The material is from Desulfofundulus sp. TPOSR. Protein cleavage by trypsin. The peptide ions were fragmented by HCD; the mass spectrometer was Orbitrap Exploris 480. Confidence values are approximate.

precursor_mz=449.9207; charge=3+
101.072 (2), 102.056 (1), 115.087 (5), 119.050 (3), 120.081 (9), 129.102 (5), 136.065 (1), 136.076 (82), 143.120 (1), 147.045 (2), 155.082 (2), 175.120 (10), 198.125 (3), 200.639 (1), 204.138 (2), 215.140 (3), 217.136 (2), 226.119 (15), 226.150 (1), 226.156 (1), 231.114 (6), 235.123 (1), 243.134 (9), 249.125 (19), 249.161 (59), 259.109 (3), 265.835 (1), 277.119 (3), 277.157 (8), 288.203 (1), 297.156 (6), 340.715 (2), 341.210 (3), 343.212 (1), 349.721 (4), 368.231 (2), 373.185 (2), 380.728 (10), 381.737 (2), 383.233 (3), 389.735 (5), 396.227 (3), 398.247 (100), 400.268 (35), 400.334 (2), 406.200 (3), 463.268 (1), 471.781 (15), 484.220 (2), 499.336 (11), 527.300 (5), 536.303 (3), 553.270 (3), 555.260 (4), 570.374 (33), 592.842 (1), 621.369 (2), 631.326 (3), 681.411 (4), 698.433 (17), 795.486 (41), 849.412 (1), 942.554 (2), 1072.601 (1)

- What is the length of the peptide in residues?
  11 residues long.

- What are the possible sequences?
  YIEFPQAVPKR - confident, 99%

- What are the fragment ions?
  175.120 (y1), 400.268 (y3), 200.639 (y3(2+)), 499.336 (y4), 570.374 (y5), 698.433 (y6), 349.721 (y6(2+)), 795.486 (y7), 398.247 (y7(2+)), 942.554 (y8), 471.781 (y8(2+)), 536.303 (y9(2+)), 592.842 (y10(2+)), 277.157 (b2), 406.200 (b3), 553.270 (b4), 849.412 (b7), 681.411 (y6-NH3), 341.210 (y6-NH3(2+)), 389.735 (y7-NH3(2+)), 463.268 (y8-NH3(2+)), 527.300 (y9-H2O(2+)), 249.161 (a2), 198.125 (PQ-CO internal), 215.140 (IE-CO internal), 226.119 (PQ internal), 226.156 (PK internal), 243.134 (IE internal), 249.125 (EF-CO internal), 259.109 (EF-H2O internal), 277.119 (EF internal), 297.156 (PQA internal), 373.185 (FPQ internal), 396.227 (PQAV internal), 621.369 (PQAVPK internal), 101.072 (imm(Q)), 102.056 (imm(E)), 120.081 (imm(F)), 136.076 (imm(Y))

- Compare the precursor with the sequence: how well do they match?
  The theoretical m/z is 449.9188, which gives an error of +4.1 ppm.

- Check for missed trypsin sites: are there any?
  1 in total, after K10.

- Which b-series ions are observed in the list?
  b2, b3, b4 and b7.